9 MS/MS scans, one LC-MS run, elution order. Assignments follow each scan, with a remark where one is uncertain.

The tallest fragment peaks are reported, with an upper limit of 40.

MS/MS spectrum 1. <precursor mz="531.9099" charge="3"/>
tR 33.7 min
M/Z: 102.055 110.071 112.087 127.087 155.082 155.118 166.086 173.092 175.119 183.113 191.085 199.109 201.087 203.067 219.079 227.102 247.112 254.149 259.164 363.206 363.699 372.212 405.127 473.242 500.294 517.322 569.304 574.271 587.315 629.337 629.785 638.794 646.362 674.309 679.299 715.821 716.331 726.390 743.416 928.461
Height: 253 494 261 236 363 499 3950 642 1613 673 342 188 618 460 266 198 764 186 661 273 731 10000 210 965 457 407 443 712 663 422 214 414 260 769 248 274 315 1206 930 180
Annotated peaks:
- y1, 175.119
- y4, 517.322
- y4++, 259.164
- y5, 646.362
- y6, 743.416
- y6++, 372.212
- y8++, 473.242
- y10++, 574.271
- y11++, 638.794
- y12++, 674.309
- b2, 247.112
- y4-NH3, 500.294
- y5-NH3, 629.337
- y6-NH3, 726.390
- y6-H2O++, 363.206
- y6-NH3++, 363.699
- y11-H2O++, 629.785
- b2-CH4SO, 183.113
- b3-CH4SO, 254.149
- int AE-CO, 173.092
- int M[Oxidation]A-CO, 191.085
- int PE-CO, 199.109
- int AE, 201.087
- int SD, 203.067
- int M[Oxidation]A, 219.079
- int PE, 227.102
- int SDSD, 405.127
- int PESVR, 569.304
- imm E, 102.055
- imm R-NH3, 112.087
Leading candidate: VM[Oxidation]AESDSDPESVRR
Probability correct: 99%
Precursor error: -1.4 ppm | Precursor neutral mass: 1592.708 Da

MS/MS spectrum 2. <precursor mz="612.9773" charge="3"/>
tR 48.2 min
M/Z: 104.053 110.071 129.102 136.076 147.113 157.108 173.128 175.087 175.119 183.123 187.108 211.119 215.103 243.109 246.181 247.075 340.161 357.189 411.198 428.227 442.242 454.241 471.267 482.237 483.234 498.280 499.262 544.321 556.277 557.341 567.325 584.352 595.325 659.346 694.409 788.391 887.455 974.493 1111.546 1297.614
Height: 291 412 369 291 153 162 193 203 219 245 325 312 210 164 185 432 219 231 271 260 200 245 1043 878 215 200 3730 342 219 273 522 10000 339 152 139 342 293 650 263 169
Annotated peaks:
- y1, 175.119
- y4, 544.321
- y5, 659.346
- y6, 788.391
- y7, 887.455
- y8, 974.493
- y9, 1111.546
- y9++, 556.277
- y11, 1297.614
- y1-H2O, 157.108
- imm H, 110.071
Leading candidate: INQLAADHSVEDLQQR
Probability correct: 90%
Precursor error: -1.4 ppm | Protein: Sugar-specific transcriptional regulator TrmB (JK351_19115, A0A8T5CIX9) | Protein positions: 88-103 | Precursor neutral mass: 1835.910 Da

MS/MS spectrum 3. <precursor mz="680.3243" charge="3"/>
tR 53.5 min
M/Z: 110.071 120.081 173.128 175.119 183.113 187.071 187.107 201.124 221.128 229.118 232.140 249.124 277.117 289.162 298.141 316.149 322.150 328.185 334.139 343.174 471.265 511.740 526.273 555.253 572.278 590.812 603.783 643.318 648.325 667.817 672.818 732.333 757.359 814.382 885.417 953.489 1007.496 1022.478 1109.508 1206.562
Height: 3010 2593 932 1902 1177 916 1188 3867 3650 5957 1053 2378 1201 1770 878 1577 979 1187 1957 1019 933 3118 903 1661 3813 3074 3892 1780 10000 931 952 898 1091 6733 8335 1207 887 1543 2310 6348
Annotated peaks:
- y1, 175.119
- y2, 232.140
- y5, 572.278
- y6, 643.318
- y7, 757.359
- y8, 814.382
- y9, 885.417
- y10, 1022.478
- y10++, 511.740
- y11, 1109.508
- y11++, 555.253
- y12, 1206.562
- y12++, 603.783
- y14++, 667.817
- y15++, 732.333
- b2, 229.118
- b3, 328.185
- y3-H2O, 343.174
- a2, 201.124
- int EG, 187.071
- int TF-CO, 221.128
- int TF, 249.124
- int FE, 277.117
- int DVT-H2O, 298.141
- int DVT, 316.149
- int PSH, 322.150
- int FEG, 334.139
- imm H, 110.071
- imm F, 120.081
Leading candidate: LDVTFEGAPSHAGNAPNEGR
Probability correct: 99%
Precursor error: +0.3 ppm | Precursor neutral mass: 2037.951 Da

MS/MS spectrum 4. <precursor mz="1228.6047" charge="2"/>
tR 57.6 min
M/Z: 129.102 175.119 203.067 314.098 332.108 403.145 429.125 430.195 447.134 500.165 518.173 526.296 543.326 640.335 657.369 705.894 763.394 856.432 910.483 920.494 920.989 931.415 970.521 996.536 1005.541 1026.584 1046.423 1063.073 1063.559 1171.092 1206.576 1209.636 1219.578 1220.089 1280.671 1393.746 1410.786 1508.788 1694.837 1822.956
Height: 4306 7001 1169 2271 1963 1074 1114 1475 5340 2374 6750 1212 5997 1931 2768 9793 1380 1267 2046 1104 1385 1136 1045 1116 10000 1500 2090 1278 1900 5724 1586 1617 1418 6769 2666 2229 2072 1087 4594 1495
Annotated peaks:
- y1, 175.119
- y5, 543.326
- y6, 657.369
- y9, 1026.584
- y13, 1410.786
- y13++, 705.894
- y16++, 856.432
- y17++, 920.494
- y19++, 1005.541
- y22++, 1171.092
- b2, 203.067
- b3, 332.108
- b4, 447.134
- b5, 518.173
- b9, 931.415
- b10, 1046.423
- y5-NH3, 526.296
- y6-NH3, 640.335
- y8-NH3, 910.483
- y11-NH3, 1209.636
- y12-NH3, 1280.671
- y13-NH3, 1393.746
- y14-NH3, 1508.788
- y16-NH3, 1694.837
- y17-NH3, 1822.956
- y19-H2O++, 996.536
- b3-H2O, 314.098
- b4-H2O, 429.125
- b5-H2O, 500.165
- p-NH3++, 1220.089
- int SEDA, 403.145
- int KGED, 430.195
- y17++ M+1, 920.989
Leading candidate: DSEDAVKGEDIAAEVNRNPGTIR
Probability correct: 99%
Precursor error: +0.4 ppm | Protein: Rrf2 family transcriptional regulator (JK351_09405, A0A8T5CXZ1) | Protein positions: 23-45 | Precursor neutral mass: 2455.195 Da

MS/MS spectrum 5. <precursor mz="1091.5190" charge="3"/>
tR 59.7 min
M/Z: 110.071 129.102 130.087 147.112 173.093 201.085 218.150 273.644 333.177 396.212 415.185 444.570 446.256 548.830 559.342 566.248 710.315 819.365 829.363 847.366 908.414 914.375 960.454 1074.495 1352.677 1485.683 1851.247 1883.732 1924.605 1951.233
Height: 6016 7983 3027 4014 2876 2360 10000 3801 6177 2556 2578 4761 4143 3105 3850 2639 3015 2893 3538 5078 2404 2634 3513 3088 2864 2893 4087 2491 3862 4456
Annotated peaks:
- y1, 147.112
- y2, 218.150
- y3, 333.177
- y4, 446.256
- y5, 559.342
- b2, 201.085
- b7, 710.315
- b8, 847.366
- b9, 960.454
- b10, 1074.495
- y1-H2O, 129.102
- y1-NH3, 130.087
- b8-H2O, 829.363
- b8-H2O++, 415.185
- a2, 173.093
- imm H, 110.071
Leading candidate: EAVGDHTHINAM[Oxidation]GADAEGKHELADEVLLDAK
Probability correct: 90%
Precursor error: -1.9 ppm | Protein: Alanine dehydrogenase (ala, A0A6C0UNH3) | Protein positions: 212-242 | Precursor neutral mass: 3271.535 Da

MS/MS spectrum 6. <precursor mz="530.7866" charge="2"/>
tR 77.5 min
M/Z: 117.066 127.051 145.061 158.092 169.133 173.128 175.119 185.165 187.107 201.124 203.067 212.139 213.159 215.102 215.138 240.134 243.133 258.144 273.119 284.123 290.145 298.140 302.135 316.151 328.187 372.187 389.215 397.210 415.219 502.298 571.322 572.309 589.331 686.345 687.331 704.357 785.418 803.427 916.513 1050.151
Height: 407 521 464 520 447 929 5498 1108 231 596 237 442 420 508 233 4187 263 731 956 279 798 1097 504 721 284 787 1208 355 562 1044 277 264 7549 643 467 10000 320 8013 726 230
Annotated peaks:
- y1, 175.119
- y2, 290.145
- y3, 389.215
- y4, 502.298
- y5, 589.331
- y6, 704.357
- y7, 803.427
- y8, 916.513
- b2, 145.061
- b3, 258.144
- y1-NH3, 158.092
- y2-NH3, 273.119
- y3-NH3, 372.187
- y5-H2O, 571.322
- y5-NH3, 572.309
- y6-H2O, 686.345
- y6-NH3, 687.331
- y7-H2O, 785.418
- b2-H2O, 127.051
- b3-H2O, 240.134
- a2, 117.066
- int SI-CO, 173.128
- int IV-CO, 185.165
- int VD-CO, 187.107
- int SI, 201.124
- int DS, 203.067
- int IV, 213.159
- int VD, 215.102
- int VDS-H2O, 284.123
- int DSL-H2O, 298.140
- int VDS, 302.135
- int DSL, 316.151
- int IVD, 328.187
- int SIVD, 415.219
Leading candidate: GSIVDSLVDR
Probability correct: 99%
Precursor error: +2.5 ppm | Protein: Carbamoyl phosphate synthase small chain (carA, A0A8T5CVL4) | Protein positions: 177-186 | Precursor neutral mass: 1059.559 Da

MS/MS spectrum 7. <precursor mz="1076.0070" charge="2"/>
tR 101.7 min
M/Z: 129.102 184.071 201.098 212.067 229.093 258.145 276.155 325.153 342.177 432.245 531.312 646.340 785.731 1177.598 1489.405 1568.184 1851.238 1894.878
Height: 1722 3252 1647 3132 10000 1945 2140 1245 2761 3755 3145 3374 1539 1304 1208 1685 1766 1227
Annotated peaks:
- y2, 276.155
- y4, 432.245
- y5, 531.312
- y6, 646.340
- b2, 229.093
- b3, 342.177
- y1-H2O, 129.102
- y2-H2O, 258.145
- b2-NH3, 212.067
- b3-NH3, 325.153
- a2, 201.098
Leading candidate: NNIDGTQQMFDAAVDVGVEK
Probability correct: 90%
Precursor error: +2.1 ppm | Protein: NAD-dependent glucose-6-phosphate dehydrogenase (azf, D4GS48) | Protein positions: 90-109 | Precursor neutral mass: 2149.999 Da

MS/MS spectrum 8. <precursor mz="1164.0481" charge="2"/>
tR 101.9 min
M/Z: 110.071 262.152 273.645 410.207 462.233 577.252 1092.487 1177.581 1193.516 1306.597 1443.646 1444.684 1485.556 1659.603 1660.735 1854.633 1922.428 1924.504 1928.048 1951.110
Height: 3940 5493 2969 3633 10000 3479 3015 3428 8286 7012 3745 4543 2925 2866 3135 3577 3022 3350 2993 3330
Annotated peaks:
- y2, 262.152
- y4, 462.233
- y5, 577.252
- y10, 1092.487
- y11, 1193.516
- y12, 1306.597
- y13, 1443.646
- b4-H2O, 410.207
- imm H, 110.071
Leading candidate: EGLQLDVEHLTSAGNWDAESR
Probability correct: 90%
Precursor error: -0.4 ppm | Precursor neutral mass: 2326.082 Da

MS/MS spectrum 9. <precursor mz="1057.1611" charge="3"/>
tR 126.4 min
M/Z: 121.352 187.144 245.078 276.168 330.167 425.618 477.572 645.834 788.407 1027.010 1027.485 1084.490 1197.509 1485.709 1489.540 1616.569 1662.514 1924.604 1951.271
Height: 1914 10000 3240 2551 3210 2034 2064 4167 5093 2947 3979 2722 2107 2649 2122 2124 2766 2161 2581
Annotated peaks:
- y2, 276.168
- y11++, 645.834
- y14++, 788.407
- y19++, 1027.010
- y20++, 1084.490
- b3, 330.167
- a2, 187.144
- int DE, 245.078
Leading candidate: TLDELTDDVDAAYGDLGDSLDVSLDRETR
Probability correct: 60%
Precursor neutral mass: 3168.461 Da

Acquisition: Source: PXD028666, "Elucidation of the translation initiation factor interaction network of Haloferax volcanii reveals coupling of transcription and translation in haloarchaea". The sample under study is from Haloferax volcanii. Experimental condition: material: cytoplasmic extract, nickel affinity eluate; extract: His6-tag co-affinity isolation, tryptic digest. Proteins were cut into peptides with trypsin. Acquisition details: instrument LTQ Orbitrap Velos, fragmentation HCD.